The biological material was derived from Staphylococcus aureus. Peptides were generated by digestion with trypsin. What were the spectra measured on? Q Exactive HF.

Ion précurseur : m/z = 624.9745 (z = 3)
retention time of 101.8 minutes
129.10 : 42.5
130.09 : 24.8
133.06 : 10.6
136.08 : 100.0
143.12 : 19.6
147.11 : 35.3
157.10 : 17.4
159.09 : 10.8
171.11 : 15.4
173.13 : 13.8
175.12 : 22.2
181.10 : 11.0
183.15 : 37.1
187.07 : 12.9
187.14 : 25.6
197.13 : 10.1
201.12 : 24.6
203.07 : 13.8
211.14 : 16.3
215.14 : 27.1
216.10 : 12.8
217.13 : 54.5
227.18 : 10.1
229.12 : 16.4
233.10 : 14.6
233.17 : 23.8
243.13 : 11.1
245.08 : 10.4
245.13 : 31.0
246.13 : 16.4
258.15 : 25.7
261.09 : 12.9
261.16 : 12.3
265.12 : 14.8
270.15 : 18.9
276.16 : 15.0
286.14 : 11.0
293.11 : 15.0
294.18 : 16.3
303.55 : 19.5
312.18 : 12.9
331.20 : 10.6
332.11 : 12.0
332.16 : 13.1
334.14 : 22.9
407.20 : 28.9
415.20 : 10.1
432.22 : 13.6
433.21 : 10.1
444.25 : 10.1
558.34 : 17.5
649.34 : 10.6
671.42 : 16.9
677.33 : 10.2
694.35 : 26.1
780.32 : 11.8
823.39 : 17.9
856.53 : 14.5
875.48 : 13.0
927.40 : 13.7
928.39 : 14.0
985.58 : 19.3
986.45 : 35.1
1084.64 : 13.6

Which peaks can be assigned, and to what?
y1 +K = 147.11, y2 +E = 276.16, y3 +M = 407.20, y6 +STV = 694.35, y7 +E = 823.39, y8 +Y = 986.45, b2 +ML = 245.13, b6 = 677.33, y1-H2O = 129.10, y1-NH3 = 130.09, y2-H2O = 258.15, a2 = 217.13, a6 = 649.34, EGF internal = 334.14, EGFV internal = 433.21, imm(Y) = 136.08

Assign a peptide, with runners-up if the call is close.
  MLEGFVPIYESTVMEK, 99%